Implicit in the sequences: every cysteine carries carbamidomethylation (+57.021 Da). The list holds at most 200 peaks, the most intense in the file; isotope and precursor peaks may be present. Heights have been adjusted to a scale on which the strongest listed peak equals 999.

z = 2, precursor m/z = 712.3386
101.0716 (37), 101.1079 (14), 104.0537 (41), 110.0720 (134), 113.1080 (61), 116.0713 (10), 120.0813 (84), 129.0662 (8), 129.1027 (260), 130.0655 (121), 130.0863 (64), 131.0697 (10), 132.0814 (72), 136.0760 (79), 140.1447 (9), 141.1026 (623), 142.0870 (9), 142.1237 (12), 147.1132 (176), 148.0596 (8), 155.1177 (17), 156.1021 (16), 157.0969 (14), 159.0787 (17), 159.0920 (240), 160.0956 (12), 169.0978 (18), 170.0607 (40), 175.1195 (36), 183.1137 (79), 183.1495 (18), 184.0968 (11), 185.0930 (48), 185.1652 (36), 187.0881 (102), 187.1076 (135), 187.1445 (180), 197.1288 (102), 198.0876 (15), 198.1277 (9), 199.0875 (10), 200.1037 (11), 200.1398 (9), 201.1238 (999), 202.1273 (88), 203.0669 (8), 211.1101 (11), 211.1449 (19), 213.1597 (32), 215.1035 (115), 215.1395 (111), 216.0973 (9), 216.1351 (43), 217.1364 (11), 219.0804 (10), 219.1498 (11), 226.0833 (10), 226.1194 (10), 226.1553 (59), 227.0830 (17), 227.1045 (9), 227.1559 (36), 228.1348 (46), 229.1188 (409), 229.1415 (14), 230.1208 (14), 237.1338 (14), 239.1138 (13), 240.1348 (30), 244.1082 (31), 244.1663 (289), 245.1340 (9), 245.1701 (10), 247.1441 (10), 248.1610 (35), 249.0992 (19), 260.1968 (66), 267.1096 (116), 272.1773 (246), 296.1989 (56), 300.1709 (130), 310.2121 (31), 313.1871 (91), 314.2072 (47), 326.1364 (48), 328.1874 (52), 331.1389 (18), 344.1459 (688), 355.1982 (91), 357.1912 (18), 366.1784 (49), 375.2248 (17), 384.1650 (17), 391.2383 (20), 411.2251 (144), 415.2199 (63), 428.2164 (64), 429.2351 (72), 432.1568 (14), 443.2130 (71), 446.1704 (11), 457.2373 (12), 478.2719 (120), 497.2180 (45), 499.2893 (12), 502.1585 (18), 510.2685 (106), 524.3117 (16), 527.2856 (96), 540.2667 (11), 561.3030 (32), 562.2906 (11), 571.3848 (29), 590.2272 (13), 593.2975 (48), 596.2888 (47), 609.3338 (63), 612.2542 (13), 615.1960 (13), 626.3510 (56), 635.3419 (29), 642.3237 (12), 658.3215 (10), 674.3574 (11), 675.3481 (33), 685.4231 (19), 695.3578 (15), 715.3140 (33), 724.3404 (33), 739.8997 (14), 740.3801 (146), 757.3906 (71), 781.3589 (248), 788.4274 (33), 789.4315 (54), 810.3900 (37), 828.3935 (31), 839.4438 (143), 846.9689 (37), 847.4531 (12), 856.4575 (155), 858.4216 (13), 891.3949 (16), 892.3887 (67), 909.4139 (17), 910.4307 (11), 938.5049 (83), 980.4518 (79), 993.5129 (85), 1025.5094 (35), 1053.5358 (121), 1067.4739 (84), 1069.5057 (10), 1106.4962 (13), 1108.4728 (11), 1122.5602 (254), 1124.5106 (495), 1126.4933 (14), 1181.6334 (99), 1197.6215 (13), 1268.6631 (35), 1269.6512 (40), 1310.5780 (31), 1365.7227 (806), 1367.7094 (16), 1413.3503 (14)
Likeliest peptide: IWGSAQGMDSMLK
Match confidence: confident
PTMs: none; Error: -0.6 ppm; Bonds covered: 12 of 12; Order not fixed by the main ion series: none
Identified fragments:
* 101.0716 = imm(Q)
* 101.1079 = imm(K)
* 104.0537 = imm(M)
* 129.1027 = y_1-H2O
* 130.0863 = y_1-NH3
* 147.1132 = y_1
* 159.0920 = imm(W)
* 160.0956 = imm(W) 13C
* 260.1968 = y_2
* 272.1773 = a_2
* 300.1709 = b_2
* 357.1912 = b_3
* 391.2383 = y_3
* 478.2719 = y_4
* 593.2975 = y_5
* 724.3404 = y_6
* 781.3589 = y_7
* 891.3949 = y_8-H2O
* 892.3887 = y_8-NH3
* 909.4139 = y_8
* 980.4518 = y_9
* 1067.4739 = y_10
* 1106.4962 = y_11-H2O
* 1124.5106 = y_11
* 1310.5780 = y_12

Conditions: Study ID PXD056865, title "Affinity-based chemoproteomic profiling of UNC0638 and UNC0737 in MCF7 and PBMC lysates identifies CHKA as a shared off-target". Species sampled: Homo sapiens. The sample: strain: MCF7; material: whole cell lysate; extract: affinity pull-down on immobilised UNC0965 (biotinylated UNC0638). Proteolytic enzyme: trypsin. Spectra were acquired on Q Exactive. Note that fragments of known charge are reported as if singly charged.